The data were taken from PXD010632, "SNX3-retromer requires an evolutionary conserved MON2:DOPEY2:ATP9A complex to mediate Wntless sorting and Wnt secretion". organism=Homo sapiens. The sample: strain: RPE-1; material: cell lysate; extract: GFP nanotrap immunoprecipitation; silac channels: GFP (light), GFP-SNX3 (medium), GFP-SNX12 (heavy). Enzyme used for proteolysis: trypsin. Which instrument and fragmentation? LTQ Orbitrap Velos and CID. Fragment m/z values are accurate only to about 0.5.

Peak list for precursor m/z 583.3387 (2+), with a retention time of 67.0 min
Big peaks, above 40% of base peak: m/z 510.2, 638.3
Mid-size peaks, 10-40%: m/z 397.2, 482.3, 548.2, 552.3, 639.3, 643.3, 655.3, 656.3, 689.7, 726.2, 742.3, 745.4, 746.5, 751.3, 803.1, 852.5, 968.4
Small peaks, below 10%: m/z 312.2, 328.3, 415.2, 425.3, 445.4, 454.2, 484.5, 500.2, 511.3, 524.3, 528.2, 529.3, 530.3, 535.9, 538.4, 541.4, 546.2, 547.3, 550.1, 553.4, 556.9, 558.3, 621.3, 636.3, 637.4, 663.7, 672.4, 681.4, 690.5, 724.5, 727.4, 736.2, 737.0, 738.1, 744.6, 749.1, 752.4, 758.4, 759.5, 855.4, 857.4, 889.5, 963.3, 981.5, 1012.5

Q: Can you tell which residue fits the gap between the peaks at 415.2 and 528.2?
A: Gap 113.0: leucine or isoleucine (L/I), residue mass 113.1.

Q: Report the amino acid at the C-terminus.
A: K = lysine.

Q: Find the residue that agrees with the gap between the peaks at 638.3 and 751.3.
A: With a residue mass of 113.1, leucine or isoleucine (L/I) matches the gap of 113.0.

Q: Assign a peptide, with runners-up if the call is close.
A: {"ALETIGANLQK[+8.0142]": "firm, 99%"}

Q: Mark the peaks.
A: b4-H2O at 397.2; b4 at 415.2; y9-H2O(2+) at 482.3; a5 at 500.2; y4 at 510.2; y4+i at 511.3; b5 at 528.2; y6-NH3 at 621.3; y6 at 638.3; y6+i at 639.3; a8 at 742.3; y7 at 751.3; y8 at 852.5; a9 at 855.4; y9 at 981.5